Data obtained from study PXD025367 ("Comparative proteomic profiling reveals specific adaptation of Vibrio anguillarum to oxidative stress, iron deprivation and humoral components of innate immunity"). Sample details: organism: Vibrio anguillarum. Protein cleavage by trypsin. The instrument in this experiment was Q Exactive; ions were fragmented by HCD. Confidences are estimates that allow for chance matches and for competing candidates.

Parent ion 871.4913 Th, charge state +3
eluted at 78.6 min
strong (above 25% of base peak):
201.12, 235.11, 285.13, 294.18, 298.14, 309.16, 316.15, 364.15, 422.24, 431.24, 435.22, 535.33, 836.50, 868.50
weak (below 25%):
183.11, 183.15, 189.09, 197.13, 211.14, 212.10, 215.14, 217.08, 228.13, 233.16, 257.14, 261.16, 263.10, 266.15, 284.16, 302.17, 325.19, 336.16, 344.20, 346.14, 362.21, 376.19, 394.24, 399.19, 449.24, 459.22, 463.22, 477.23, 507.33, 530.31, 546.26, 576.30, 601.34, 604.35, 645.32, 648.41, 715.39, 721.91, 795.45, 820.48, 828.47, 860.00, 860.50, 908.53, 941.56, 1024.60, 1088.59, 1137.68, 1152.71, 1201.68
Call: VTDFLTSLPPNLLLM(+15.99)LINAVHFK
Conf.: confident
Other possibilities: nothing close
Mods: oxidation on M15
Calculated mass: 2611.4448 Da
Explained intensity: 69%
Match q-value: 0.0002
Neutral mass: 2611.452 Da
Identified fragments: {"b2-H2O": 183.11, "b2": 201.12, "int LTS-H2O": 284.16, "y2": 294.18, "b3-H2O": 298.14, "int LTS": 302.17, "int PPN": 309.16, "b3": 316.15, "int PNL": 325.19, "int FLT-H2O": 344.20, "int TDF-H2O": 346.14, "int FLT": 362.21, "int TDF": 364.15, "int DFL": 376.19, "int LPPN": 422.24, "y3": 431.24, "a4": 435.22, "int FLTS": 449.24, "b4": 463.22, "int TDFL": 477.23, "y4": 530.31, "int PPNLL": 535.33, "b5": 576.30, "y5": 601.34, "int PPNLLL": 648.41, "y6": 715.39, "y7": 828.47, "y15-CH4SO^2": 836.50, "y15^2": 868.50, "y8": 941.56, "y9-CH4SO": 1024.60, "y9": 1088.59, "y10-CH4SO": 1137.68, "y10": 1201.68}